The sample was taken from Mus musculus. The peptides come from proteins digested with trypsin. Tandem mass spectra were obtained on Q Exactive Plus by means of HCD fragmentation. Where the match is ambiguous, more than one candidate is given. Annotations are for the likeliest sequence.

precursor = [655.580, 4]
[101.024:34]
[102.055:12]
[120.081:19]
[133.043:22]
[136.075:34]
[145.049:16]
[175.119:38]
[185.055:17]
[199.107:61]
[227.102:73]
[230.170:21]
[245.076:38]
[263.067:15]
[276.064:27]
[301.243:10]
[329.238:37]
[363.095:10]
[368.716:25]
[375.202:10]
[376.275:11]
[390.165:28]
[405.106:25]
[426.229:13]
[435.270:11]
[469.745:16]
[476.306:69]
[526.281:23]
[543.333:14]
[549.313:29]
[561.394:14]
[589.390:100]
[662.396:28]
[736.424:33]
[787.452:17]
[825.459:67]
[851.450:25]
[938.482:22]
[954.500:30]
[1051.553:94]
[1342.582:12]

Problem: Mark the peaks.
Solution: 175.119 y_1+ +R | 435.270 y_3+ +FI | 549.313 y_4+ +N | 662.396 y_5+ +L | 825.459 y_6+ +Y | 954.500 y_7+ +E | 1051.553 y_8+ +P | 526.281 y_8++ | 329.238 b_1+ +(+229.16)-V | 476.306 b_2+ +F | 589.390 b_3+ +I | 736.424 b_4+ +M(+15.99) | 851.450 b_5+ +D | 938.482 b_6+ +S | 1342.582 b_9+ +C(+57.02)DE | 787.452 b_5-CH4SO+ | 301.243 a_1+ | 561.394 a_3+ | 199.107 internal PE-CO | 227.102 internal PE | 245.076 internal DE | 263.067 internal M(+15.99)D | 276.064 internal C(+57.02)D | 363.095 internal DSC(+57.02) | 375.202 internal LNF | 390.165 internal PEY | 405.106 internal C(+57.02)DE | 102.055 Imm-E | 120.081 Imm-F | 133.043 Imm-C(cam) | 136.075 Imm-Y | 230.170 whole tag

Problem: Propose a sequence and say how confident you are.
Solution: (+229.16)-VFIM(+15.99)DSC(+57.02)DELIPEYLNFIR
Assignment confidence: 0.99